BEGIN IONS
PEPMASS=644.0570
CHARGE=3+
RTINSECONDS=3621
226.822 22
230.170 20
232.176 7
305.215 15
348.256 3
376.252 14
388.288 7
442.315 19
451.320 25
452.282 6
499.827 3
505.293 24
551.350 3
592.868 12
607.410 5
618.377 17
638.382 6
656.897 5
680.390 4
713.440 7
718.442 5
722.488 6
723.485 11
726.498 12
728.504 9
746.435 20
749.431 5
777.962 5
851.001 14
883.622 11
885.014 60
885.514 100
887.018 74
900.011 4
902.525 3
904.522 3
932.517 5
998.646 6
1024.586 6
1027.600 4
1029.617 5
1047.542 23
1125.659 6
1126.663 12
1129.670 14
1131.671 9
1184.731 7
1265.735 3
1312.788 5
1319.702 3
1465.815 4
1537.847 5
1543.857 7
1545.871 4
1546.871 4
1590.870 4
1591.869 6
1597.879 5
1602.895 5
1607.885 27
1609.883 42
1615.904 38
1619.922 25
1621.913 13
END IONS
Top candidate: [+304.2071]-AELQWDK[+304.2071]K[+304.2071]
Certainty: 70%
Not ruled out: [+304.2071]-AEIQWDK[+304.2071]K[+304.2071], probability 30%
Leucine and isoleucine cannot be told apart here.
Measured neutral mass: 1929.149 Da
Fragment annotation (first sequence): 451.320 [y1+], 505.293 [b2+], 1047.542 [b6+], 746.435 [b4+], 442.315 [y2++], 618.377 [b3+], 305.215 [intact tag], 376.252 [b1+], 592.868 [y4++], 883.622 [y2+], 1184.731 [y4+], 713.440 [y6++], 998.646 [y3+], 638.382 [precursor-NH3+++], 1312.788 [y5+], 777.962 [y7++], 718.442 [a4+], 932.517 [b5+], 656.897 [y5++], 499.827 [y3++], 904.522 [a5+], 348.256 [a1+]

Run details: The sample originates from Bdellovibrio bacteriovorus HD100. Proteolytic enzyme: trypsin. Measurements were performed with Orbitrap Fusion Lumos as the instrument.